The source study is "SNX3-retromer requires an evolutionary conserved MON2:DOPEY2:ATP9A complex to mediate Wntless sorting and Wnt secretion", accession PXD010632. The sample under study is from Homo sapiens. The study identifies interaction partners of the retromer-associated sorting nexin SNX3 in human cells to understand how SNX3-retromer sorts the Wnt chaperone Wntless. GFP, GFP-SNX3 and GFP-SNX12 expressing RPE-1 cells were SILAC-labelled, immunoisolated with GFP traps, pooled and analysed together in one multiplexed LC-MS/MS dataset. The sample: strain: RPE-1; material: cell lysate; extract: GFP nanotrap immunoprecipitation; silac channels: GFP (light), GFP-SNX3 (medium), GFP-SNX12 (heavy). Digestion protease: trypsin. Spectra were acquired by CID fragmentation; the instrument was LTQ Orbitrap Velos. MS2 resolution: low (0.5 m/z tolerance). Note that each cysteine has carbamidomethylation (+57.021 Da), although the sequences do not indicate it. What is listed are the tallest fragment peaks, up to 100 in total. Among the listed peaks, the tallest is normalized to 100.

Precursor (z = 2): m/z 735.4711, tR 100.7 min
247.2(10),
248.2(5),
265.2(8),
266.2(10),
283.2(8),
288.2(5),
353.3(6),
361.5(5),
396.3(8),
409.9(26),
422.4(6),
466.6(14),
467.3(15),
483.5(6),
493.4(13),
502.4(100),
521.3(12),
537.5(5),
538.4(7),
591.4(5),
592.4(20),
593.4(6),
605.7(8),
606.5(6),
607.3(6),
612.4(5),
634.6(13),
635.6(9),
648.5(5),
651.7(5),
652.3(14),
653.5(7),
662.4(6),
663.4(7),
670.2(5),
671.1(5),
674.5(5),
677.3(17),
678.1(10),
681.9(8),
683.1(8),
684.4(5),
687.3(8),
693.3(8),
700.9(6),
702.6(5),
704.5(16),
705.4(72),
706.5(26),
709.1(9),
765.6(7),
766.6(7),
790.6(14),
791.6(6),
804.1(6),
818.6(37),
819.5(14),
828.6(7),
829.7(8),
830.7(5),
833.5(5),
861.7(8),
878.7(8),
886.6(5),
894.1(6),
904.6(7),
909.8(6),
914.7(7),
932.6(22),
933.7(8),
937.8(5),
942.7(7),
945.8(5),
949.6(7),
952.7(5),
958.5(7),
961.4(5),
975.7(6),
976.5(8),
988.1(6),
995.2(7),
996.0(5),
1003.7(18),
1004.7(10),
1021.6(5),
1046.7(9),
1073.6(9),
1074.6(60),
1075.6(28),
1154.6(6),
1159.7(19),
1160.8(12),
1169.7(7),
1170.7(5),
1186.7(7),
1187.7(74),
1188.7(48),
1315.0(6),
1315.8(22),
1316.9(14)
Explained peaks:
ion	m/z
y2	283.2
y3	396.3
y4	467.3
y5	538.4
y6	652.3
y7	765.6
y8	878.7
y9	949.6
b5	521.3
b6	592.4
b7	705.4
b8	818.6
b8++	409.9
b9	932.6
b10	1003.7
b10++	502.4
b11	1074.6
b12	1187.7
b13	1315.8
y2-H2O	265.2
y2-NH3	266.2
b12-H2O	1169.7
a5	493.4
a9	904.6
a10	975.7
a11	1046.7
a12	1159.7
b6 isotope	593.4
y6 isotope	653.5
b7 isotope	706.5
b8 isotope	819.5
b9 isotope	933.7
b10 isotope	1004.7
b11 isotope	1075.6
b12 isotope	1188.7
b13 isotope	1316.9
Peptide: R[+10.0083]LAAVALINAAIQK[+8.0142], probability 99%
Modifications: a heavy SILAC label on R1 and a heavy SILAC label on K14 | Calculated monoisotopic mass: 1468.9209 Da | Intensity explained: 63% | Backbone bonds with an ion: 9 of 13 | From protein: Ras GTPase-activating-like protein IQGAP1 (IQGAP1, P46940) | Position in protein: 388-401 | Organism: Homo sapiens | Precursor neutral mass: 1468.928 Da